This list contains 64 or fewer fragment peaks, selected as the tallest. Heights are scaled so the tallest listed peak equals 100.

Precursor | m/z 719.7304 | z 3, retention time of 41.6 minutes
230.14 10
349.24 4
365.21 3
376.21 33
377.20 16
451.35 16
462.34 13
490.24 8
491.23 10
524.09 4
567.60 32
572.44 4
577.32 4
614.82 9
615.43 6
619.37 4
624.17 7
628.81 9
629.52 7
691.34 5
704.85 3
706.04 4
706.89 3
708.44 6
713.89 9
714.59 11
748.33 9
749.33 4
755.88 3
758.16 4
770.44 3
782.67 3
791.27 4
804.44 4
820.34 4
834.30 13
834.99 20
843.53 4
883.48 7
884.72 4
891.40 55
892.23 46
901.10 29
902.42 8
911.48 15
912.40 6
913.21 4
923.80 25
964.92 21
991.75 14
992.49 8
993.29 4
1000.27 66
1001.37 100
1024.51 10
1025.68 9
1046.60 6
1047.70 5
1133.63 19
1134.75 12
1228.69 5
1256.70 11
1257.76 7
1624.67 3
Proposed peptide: unknown

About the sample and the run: Sample: Homo sapiens. Conditions of this sample: material: cell line lysate. Protease: trypsin. The measurements used Orbitrap Fusion as the mass spectrometer and CID for fragmentation. The fragment scans are low resolution (about ±0.5 m/z).